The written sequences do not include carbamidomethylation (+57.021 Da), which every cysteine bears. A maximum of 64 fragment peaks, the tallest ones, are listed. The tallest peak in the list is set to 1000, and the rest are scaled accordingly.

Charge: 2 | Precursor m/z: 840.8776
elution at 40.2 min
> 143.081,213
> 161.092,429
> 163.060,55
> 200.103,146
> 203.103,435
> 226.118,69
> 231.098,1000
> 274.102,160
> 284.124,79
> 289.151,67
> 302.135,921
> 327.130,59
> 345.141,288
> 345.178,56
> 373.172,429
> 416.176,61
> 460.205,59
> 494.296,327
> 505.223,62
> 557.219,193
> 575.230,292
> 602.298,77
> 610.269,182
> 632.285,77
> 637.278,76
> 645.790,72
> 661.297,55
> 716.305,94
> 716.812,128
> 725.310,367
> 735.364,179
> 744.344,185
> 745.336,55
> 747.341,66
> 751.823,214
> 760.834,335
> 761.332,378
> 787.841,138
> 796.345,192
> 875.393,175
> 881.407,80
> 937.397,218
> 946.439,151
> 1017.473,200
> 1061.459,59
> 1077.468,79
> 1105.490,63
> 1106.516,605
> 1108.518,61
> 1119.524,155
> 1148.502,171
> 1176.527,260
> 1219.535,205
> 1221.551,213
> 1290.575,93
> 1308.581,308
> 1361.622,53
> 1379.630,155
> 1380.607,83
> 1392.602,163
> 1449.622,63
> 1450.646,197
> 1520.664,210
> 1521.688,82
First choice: TEAASDPQHPAASEGAAA - 99%
Mods: none
Chemical formula: C68H105N21O29
Theoretical neutral mass: 1679.7387 Da
Precursor mass error: +1.2 ppm
Organism: Homo sapiens
Neutral mass: 1679.741 Da
Order not shown by the fragments: T1-E2, P7-Q8, P10-A11
Peak labels: 143.081 (y2-H2O), 161.092 (y2), 200.103 (int(GAA)), 203.103 (a2), 226.118 (int(PQ)), 231.098 (b2), 274.102 (int(ASD)), 284.124 (b3-H2O), 289.151 (y4), 302.135 (b3), 345.141 (int(AASD)), 345.178 (a4), 373.172 (b4), 460.205 (b5), 505.223 (y6), 557.219 (b6-H2O), 575.230 (b6), 632.285 (b13 2+), 645.790 (y14-H2O 2+), 716.305 (b15-H2O 2+), 716.812 (b15-NH3 2+), 725.310 (b15 2+), 744.344 (y9), 751.823 (b16-H2O 2+), 760.834 (b16 2+), 761.332 (b16 2+ M+1), 787.841 (b17-NH3 2+), 796.345 (b17 2+), 881.407 (y10), 937.397 (b9), 1105.490 (b11), 1106.516 (y12), 1176.527 (b12), 1221.551 (y13), 1290.575 (y14-H2O), 1308.581 (y14), 1361.622 (y15-H2O), 1379.630 (y15), 1392.602 (b14), 1449.622 (b15), 1450.646 (y16), 1520.664 (b16)

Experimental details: Derived from Homo sapiens. Recorded for this sample: material: glioblastoma cell line cells. MS2 fragmentation method: HCD.